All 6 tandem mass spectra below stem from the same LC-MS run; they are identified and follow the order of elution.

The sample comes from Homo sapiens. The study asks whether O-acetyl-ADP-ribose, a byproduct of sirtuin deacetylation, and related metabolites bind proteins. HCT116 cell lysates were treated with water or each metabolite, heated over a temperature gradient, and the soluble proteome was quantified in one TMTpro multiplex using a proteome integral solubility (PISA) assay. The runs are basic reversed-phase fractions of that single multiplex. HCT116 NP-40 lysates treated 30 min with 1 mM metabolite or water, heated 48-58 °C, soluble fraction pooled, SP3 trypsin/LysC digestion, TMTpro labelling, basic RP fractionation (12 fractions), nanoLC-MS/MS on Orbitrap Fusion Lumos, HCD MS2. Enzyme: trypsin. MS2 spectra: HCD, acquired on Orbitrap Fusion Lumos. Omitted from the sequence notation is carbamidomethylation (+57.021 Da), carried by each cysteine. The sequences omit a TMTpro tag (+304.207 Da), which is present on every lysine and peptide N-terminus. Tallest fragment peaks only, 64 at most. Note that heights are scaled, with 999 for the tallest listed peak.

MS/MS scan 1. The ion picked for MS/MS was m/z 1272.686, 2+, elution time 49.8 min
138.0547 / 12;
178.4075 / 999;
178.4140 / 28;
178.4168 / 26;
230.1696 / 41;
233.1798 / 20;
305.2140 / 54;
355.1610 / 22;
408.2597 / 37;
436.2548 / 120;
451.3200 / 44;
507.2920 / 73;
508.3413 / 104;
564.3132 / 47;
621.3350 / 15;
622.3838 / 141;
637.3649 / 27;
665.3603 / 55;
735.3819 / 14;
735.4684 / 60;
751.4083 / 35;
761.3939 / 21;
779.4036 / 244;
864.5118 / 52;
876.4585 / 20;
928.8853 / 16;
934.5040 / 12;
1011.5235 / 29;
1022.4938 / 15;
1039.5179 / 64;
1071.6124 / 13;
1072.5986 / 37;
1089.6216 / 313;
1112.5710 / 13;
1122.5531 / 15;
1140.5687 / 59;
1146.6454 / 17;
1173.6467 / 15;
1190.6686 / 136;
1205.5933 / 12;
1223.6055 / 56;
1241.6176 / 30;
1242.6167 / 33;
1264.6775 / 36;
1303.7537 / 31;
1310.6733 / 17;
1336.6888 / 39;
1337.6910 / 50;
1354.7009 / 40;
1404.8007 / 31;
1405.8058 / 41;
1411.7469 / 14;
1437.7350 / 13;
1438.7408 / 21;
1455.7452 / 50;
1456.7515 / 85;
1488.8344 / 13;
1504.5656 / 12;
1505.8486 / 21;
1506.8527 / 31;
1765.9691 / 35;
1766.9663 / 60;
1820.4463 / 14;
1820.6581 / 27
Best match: MAGTNPYTTITPQEINGK, 99%
Bonds covered: 16 of 17
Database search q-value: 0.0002
From protein: Alpha-actinin-1 (ACTN1, P12814)
Ions assigned:
138.0547 / 12 ?;
178.4075 / 999 ?;
178.4140 / 28 ?;
178.4168 / 26 ?;
230.1696 / 41 ?;
233.1798 / 20 ?;
305.2140 / 54 tag ion;
355.1610 / 22 int. PQE;
408.2597 / 37 a_1;
436.2548 / 120 b_1;
451.3200 / 44 y_1;
507.2920 / 73 b_2;
508.3413 / 104 y_2;
564.3132 / 47 b_3;
621.3350 / 15 ?;
622.3838 / 141 y_3;
637.3649 / 27 a_4;
665.3603 / 55 b_4;
735.3819 / 14 ?;
735.4684 / 60 y_4;
751.4083 / 35 a_5;
761.3939 / 21 b_5-H2O;
779.4036 / 244 b_5;
864.5118 / 52 y_5;
876.4585 / 20 b_6;
928.8853 / 16 ?;
934.5040 / 12 ?;
1011.5235 / 29 a_7;
1022.4938 / 15 b_7-NH3;
1039.5179 / 64 b_7;
1071.6124 / 13 y_7-H2O;
1072.5986 / 37 y_7-NH3;
1089.6216 / 313 y_7;
1112.5710 / 13 a_8;
1122.5531 / 15 b_8-H2O;
1140.5687 / 59 b_8;
1146.6454 / 17 ?;
1173.6467 / 15 y_8-NH3;
1190.6686 / 136 y_8;
1205.5933 / 12 ?;
1223.6055 / 56 b_9-H2O;
1241.6176 / 30 b_9;
1242.6167 / 33 b_9 isotope;
1264.6775 / 36 ?;
1303.7537 / 31 y_9;
1310.6733 / 17 ?;
1336.6888 / 39 b_10-H2O;
1337.6910 / 50 b_10-H2O isotope;
1354.7009 / 40 b_10;
1404.8007 / 31 y_10;
1405.8058 / 41 y_10 isotope;
1411.7469 / 14 ?;
1437.7350 / 13 b_11-H2O;
1438.7408 / 21 b_11-H2O isotope;
1455.7452 / 50 b_11;
1456.7515 / 85 b_11 isotope;
1488.8344 / 13 y_11-NH3;
1504.5656 / 12 ?;
1505.8486 / 21 y_11;
1506.8527 / 31 y_11 isotope;
1765.9691 / 35 y_13;
1766.9663 / 60 y_13 isotope;
1820.4463 / 14 ?;
1820.6581 / 27 ?

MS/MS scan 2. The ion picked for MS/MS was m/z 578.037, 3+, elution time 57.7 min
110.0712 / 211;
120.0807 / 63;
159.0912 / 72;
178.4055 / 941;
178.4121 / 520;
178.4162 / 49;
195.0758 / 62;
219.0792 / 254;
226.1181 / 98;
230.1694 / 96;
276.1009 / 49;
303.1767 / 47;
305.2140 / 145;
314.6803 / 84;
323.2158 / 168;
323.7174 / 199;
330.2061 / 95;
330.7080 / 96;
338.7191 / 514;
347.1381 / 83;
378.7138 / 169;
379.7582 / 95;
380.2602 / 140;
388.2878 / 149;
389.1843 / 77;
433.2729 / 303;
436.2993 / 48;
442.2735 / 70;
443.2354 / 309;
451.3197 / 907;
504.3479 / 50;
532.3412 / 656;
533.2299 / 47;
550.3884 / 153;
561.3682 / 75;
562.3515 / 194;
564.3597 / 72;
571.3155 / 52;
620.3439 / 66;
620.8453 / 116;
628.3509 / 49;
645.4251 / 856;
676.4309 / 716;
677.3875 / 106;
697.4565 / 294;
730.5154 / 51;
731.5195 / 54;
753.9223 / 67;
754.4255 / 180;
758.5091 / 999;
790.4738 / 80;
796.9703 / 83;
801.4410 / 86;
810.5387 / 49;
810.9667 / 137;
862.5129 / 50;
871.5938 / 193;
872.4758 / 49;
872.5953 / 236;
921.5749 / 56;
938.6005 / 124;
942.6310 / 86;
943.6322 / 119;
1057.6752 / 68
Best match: QVLLLANPQK, 99%
Bonds covered: 8 of 9
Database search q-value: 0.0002
From protein: ADP-ribosylation factor-binding protein GGA1 (GGA1, Q9UJY5)
Ions assigned:
110.0712 / 211 ?;
120.0807 / 63 ?;
159.0912 / 72 ?;
178.4055 / 941 ?;
178.4121 / 520 ?;
178.4162 / 49 ?;
195.0758 / 62 ?;
219.0792 / 254 ?;
226.1181 / 98 int. PQ;
230.1694 / 96 ?;
276.1009 / 49 ?;
303.1767 / 47 ?;
305.2140 / 145 tag ion;
314.6803 / 84 ?;
323.2158 / 168 ?;
323.7174 / 199 ?;
330.2061 / 95 y_3-NH3++;
330.7080 / 96 ?;
338.7191 / 514 y_3++;
347.1381 / 83 ?;
378.7138 / 169 ?;
379.7582 / 95 ?;
380.2602 / 140 ?;
388.2878 / 149 ?;
389.1843 / 77 ?;
433.2729 / 303 b_1;
436.2993 / 48 ?;
442.2735 / 70 ?;
443.2354 / 309 ?;
451.3197 / 907 y_1;
504.3479 / 50 a_2;
532.3412 / 656 b_2;
533.2299 / 47 ?;
550.3884 / 153 ?;
561.3682 / 75 y_2-H2O;
562.3515 / 194 y_2-NH3;
564.3597 / 72 ?;
571.3155 / 52 ?;
620.3439 / 66 ?;
620.8453 / 116 ?;
628.3509 / 49 ?;
645.4251 / 856 b_3;
676.4309 / 716 y_3;
677.3875 / 106 ?;
697.4565 / 294 ?;
730.5154 / 51 a_4;
731.5195 / 54 ?;
753.9223 / 67 ?;
754.4255 / 180 ?;
758.5091 / 999 b_4;
790.4738 / 80 y_4;
796.9703 / 83 ?;
801.4410 / 86 ?;
810.5387 / 49 ?;
810.9667 / 137 ?;
862.5129 / 50 ?;
871.5938 / 193 b_5;
872.4758 / 49 ?;
872.5953 / 236 ?;
921.5749 / 56 ?;
938.6005 / 124 ?;
942.6310 / 86 b_6;
943.6322 / 119 ?;
1057.6752 / 68 ?

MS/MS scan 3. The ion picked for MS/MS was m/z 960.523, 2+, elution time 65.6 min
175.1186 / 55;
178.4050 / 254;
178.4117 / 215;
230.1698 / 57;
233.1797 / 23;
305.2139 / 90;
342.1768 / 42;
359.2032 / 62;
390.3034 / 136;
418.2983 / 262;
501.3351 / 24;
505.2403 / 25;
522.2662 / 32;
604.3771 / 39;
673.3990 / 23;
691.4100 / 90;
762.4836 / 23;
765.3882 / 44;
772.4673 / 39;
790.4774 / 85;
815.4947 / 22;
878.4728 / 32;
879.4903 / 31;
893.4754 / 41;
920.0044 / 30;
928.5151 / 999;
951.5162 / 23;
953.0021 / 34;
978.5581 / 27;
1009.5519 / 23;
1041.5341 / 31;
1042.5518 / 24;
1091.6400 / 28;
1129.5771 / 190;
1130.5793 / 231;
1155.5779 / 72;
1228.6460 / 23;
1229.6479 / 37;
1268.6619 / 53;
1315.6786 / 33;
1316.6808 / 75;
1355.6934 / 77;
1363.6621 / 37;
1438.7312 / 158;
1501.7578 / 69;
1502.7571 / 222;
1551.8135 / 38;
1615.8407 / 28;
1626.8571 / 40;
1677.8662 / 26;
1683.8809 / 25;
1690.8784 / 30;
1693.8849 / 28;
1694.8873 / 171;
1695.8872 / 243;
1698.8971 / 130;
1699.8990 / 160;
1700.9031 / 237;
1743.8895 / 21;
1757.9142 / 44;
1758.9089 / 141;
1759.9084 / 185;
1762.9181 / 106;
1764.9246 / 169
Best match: LM(+15.99)SINYLGSVYPSR, 90%
Bonds covered: 10 of 13
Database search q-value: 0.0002
From protein: 3-ketodihydrosphingosine reductase (KDSR, Q06136)
Ions assigned:
175.1186 / 55 y_1;
178.4050 / 254 ?;
178.4117 / 215 ?;
230.1698 / 57 ?;
233.1797 / 23 ?;
305.2139 / 90 tag ion;
342.1768 / 42 y_3-NH3;
359.2032 / 62 y_3;
390.3034 / 136 a_1;
418.2983 / 262 b_1;
501.3351 / 24 b_2-CH4SO;
505.2403 / 25 y_4-NH3;
522.2662 / 32 y_4;
604.3771 / 39 ?;
673.3990 / 23 ?;
691.4100 / 90 ?;
762.4836 / 23 ?;
765.3882 / 44 y_7;
772.4673 / 39 ?;
790.4774 / 85 ?;
815.4947 / 22 b_5-CH4SO;
878.4728 / 32 y_8;
879.4903 / 31 b_5;
893.4754 / 41 ?;
920.0044 / 30 ?;
928.5151 / 999 precursor-CH4SO++;
951.5162 / 23 precursor-H2O++;
953.0021 / 34 ?;
978.5581 / 27 b_6-CH4SO;
1009.5519 / 23 ?;
1041.5341 / 31 y_9;
1042.5518 / 24 b_6;
1091.6400 / 28 b_7-CH4SO;
1129.5771 / 190 ?;
1130.5793 / 231 ?;
1155.5779 / 72 y_10;
1228.6460 / 23 ?;
1229.6479 / 37 ?;
1268.6619 / 53 y_11;
1315.6786 / 33 ?;
1316.6808 / 75 ?;
1355.6934 / 77 y_12;
1363.6621 / 37 ?;
1438.7312 / 158 y_13-CH4SO;
1501.7578 / 69 ?;
1502.7571 / 222 ?;
1551.8135 / 38 ?;
1615.8407 / 28 ?;
1626.8571 / 40 ?;
1677.8662 / 26 ?;
1683.8809 / 25 ?;
1690.8784 / 30 ?;
1693.8849 / 28 ?;
1694.8873 / 171 ?;
1695.8872 / 243 ?;
1698.8971 / 130 ?;
1699.8990 / 160 ?;
1700.9031 / 237 ?;
1743.8895 / 21 ?;
1757.9142 / 44 ?;
1758.9089 / 141 ?;
1759.9084 / 185 ?;
1762.9181 / 106 ?;
1764.9246 / 169 ?

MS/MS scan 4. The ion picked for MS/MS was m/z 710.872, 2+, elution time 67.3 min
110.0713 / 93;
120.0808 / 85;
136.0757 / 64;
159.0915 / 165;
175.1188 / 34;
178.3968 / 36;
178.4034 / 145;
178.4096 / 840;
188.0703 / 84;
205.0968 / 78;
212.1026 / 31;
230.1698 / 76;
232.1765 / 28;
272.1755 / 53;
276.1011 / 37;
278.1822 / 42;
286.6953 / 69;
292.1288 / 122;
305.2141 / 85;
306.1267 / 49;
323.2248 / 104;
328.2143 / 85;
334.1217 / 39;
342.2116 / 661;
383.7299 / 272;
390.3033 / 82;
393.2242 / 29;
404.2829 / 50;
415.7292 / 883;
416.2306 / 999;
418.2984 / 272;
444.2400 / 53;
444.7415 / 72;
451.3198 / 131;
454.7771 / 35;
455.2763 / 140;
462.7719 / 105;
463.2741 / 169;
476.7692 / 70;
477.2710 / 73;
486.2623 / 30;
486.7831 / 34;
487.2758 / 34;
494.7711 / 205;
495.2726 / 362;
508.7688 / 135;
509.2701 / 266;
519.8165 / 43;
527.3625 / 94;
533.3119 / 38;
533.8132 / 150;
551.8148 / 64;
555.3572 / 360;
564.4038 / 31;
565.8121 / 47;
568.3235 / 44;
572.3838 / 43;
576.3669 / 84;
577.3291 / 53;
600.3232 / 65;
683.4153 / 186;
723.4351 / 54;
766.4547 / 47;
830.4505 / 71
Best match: LHQM(+15.99)WLSW, 99%
Bonds covered: 7 of 7
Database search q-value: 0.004
From protein: Perilipin-3 (PLIN3, O60664)
Ions assigned:
110.0713 / 93 immonium H;
120.0808 / 85 ?;
136.0757 / 64 ?;
159.0915 / 165 immonium W;
175.1188 / 34 ?;
178.3968 / 36 ?;
178.4034 / 145 ?;
178.4096 / 840 ?;
188.0703 / 84 ?;
205.0968 / 78 y_1;
212.1026 / 31 ?;
230.1698 / 76 ?;
232.1765 / 28 ?;
272.1755 / 53 ?;
276.1011 / 37 ?;
278.1822 / 42 ?;
286.6953 / 69 ?;
292.1288 / 122 y_2;
305.2141 / 85 tag ion;
306.1267 / 49 ?;
323.2248 / 104 ?;
328.2143 / 85 ?;
334.1217 / 39 ?;
342.2116 / 661 ?;
383.7299 / 272 ?;
390.3033 / 82 a_1;
393.2242 / 29 ?;
404.2829 / 50 ?;
415.7292 / 883 b_4++;
416.2306 / 999 ?;
418.2984 / 272 b_1;
444.2400 / 53 ?;
444.7415 / 72 ?;
451.3198 / 131 ?;
454.7771 / 35 ?;
455.2763 / 140 ?;
462.7719 / 105 ?;
463.2741 / 169 ?;
476.7692 / 70 ?;
477.2710 / 73 ?;
486.2623 / 30 ?;
486.7831 / 34 ?;
487.2758 / 34 ?;
494.7711 / 205 ?;
495.2726 / 362 ?;
508.7688 / 135 b_5++;
509.2701 / 266 ?;
519.8165 / 43 ?;
527.3625 / 94 a_2;
533.3119 / 38 ?;
533.8132 / 150 ?;
551.8148 / 64 ?;
555.3572 / 360 b_2;
564.4038 / 31 ?;
565.8121 / 47 ?;
568.3235 / 44 ?;
572.3838 / 43 ?;
576.3669 / 84 ?;
577.3291 / 53 ?;
600.3232 / 65 ?;
683.4153 / 186 b_3;
723.4351 / 54 ?;
766.4547 / 47 b_4-CH4SO;
830.4505 / 71 b_4

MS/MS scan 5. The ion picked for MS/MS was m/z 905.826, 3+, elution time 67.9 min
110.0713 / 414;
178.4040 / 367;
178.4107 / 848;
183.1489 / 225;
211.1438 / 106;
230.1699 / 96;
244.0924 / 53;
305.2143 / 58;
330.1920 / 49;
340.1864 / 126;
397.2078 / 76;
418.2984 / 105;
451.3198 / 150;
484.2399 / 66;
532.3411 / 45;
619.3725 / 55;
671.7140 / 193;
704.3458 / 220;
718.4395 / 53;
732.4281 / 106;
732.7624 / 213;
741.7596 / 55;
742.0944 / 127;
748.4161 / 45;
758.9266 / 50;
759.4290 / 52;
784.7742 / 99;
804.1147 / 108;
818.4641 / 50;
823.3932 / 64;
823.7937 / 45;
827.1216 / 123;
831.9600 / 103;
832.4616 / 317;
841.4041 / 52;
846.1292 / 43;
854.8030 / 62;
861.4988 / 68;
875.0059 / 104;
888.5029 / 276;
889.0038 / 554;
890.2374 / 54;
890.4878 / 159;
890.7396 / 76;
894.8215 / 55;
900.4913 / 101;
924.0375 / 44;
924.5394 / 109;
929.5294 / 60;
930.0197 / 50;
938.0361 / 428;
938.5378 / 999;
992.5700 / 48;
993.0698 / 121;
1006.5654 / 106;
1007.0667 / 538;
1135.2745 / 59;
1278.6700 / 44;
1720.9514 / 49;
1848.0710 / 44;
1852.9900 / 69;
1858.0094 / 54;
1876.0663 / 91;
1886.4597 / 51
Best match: LNSVQSSERPLFLVHPIEGSTT, 90%
Bonds covered: 8 of 21
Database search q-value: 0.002
From protein: Fatty acid synthase (FASN, P49327)
Ions assigned:
110.0713 / 414 immonium H;
178.4040 / 367 ?;
178.4107 / 848 ?;
183.1489 / 225 ?;
211.1438 / 106 ?;
230.1699 / 96 ?;
244.0924 / 53 ?;
305.2143 / 58 tag ion;
330.1920 / 49 ?;
340.1864 / 126 int. PIE;
397.2078 / 76 int. PIEG;
418.2984 / 105 b_1;
451.3198 / 150 ?;
484.2399 / 66 int. PIEGS;
532.3411 / 45 b_2;
619.3725 / 55 b_3;
671.7140 / 193 ?;
704.3458 / 220 y_7;
718.4395 / 53 b_4;
732.4281 / 106 ?;
732.7624 / 213 ?;
741.7596 / 55 ?;
742.0944 / 127 ?;
748.4161 / 45 ?;
758.9266 / 50 ?;
759.4290 / 52 ?;
784.7742 / 99 ?;
804.1147 / 108 ?;
818.4641 / 50 ?;
823.3932 / 64 y_8-H2O;
823.7937 / 45 ?;
827.1216 / 123 ?;
831.9600 / 103 b_12++;
832.4616 / 317 ?;
841.4041 / 52 y_8;
846.1292 / 43 ?;
854.8030 / 62 ?;
861.4988 / 68 ?;
875.0059 / 104 ?;
888.5029 / 276 b_13++;
889.0038 / 554 b_13++ isotope;
890.2374 / 54 ?;
890.4878 / 159 ?;
890.7396 / 76 ?;
894.8215 / 55 ?;
900.4913 / 101 ?;
924.0375 / 44 ?;
924.5394 / 109 ?;
929.5294 / 60 b_14-NH3++;
930.0197 / 50 ?;
938.0361 / 428 b_14++;
938.5378 / 999 ?;
992.5700 / 48 ?;
993.0698 / 121 ?;
1006.5654 / 106 b_15++;
1007.0667 / 538 ?;
1135.2745 / 59 ?;
1278.6700 / 44 ?;
1720.9514 / 49 ?;
1848.0710 / 44 ?;
1852.9900 / 69 ?;
1858.0094 / 54 ?;
1876.0663 / 91 ?;
1886.4597 / 51 ?

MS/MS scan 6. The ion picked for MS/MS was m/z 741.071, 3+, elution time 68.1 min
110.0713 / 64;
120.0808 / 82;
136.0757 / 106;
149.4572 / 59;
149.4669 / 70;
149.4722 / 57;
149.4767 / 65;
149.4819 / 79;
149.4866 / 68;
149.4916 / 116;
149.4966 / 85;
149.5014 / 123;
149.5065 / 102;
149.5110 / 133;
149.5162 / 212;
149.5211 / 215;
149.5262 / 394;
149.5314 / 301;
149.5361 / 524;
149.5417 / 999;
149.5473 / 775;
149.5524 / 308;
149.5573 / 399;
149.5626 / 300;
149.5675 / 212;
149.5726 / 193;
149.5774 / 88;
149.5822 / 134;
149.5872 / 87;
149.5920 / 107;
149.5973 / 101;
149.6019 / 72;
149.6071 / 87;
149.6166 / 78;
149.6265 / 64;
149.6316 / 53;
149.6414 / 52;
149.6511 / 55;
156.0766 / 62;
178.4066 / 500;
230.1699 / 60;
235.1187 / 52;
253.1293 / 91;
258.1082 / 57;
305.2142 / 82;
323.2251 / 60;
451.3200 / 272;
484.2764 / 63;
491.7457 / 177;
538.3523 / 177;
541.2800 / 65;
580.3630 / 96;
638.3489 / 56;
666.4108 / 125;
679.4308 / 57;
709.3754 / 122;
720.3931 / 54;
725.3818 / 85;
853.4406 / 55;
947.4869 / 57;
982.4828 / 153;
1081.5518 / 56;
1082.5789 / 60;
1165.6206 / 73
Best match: VM(+15.99)SSQEVVDFIQSK, 90%
Bonds covered: 8 of 13
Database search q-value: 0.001
From protein: Protein phosphatase 1G (PPM1G, O15355)
Ions assigned:
110.0713 / 64 ?;
120.0808 / 82 immonium F;
136.0757 / 106 ?;
149.4572 / 59 ?;
149.4669 / 70 ?;
149.4722 / 57 ?;
149.4767 / 65 ?;
149.4819 / 79 ?;
149.4866 / 68 ?;
149.4916 / 116 ?;
149.4966 / 85 ?;
149.5014 / 123 ?;
149.5065 / 102 ?;
149.5110 / 133 ?;
149.5162 / 212 ?;
149.5211 / 215 ?;
149.5262 / 394 ?;
149.5314 / 301 ?;
149.5361 / 524 ?;
149.5417 / 999 ?;
149.5473 / 775 ?;
149.5524 / 308 ?;
149.5573 / 399 ?;
149.5626 / 300 ?;
149.5675 / 212 ?;
149.5726 / 193 ?;
149.5774 / 88 ?;
149.5822 / 134 ?;
149.5872 / 87 ?;
149.5920 / 107 ?;
149.5973 / 101 ?;
149.6019 / 72 ?;
149.6071 / 87 ?;
149.6166 / 78 ?;
149.6265 / 64 ?;
149.6316 / 53 ?;
149.6414 / 52 ?;
149.6511 / 55 ?;
156.0766 / 62 ?;
178.4066 / 500 ?;
230.1699 / 60 ?;
235.1187 / 52 ?;
253.1293 / 91 ?;
258.1082 / 57 ?;
305.2142 / 82 tag ion;
323.2251 / 60 ?;
451.3200 / 272 y_1;
484.2764 / 63 ?;
491.7457 / 177 ?;
538.3523 / 177 y_2;
541.2800 / 65 ?;
580.3630 / 96 ?;
638.3489 / 56 b_3;
666.4108 / 125 y_3;
679.4308 / 57 ?;
709.3754 / 122 ?;
720.3931 / 54 ?;
725.3818 / 85 b_4;
853.4406 / 55 b_5;
947.4869 / 57 ?;
982.4828 / 153 b_6;
1081.5518 / 56 b_7;
1082.5789 / 60 ?;
1165.6206 / 73 ?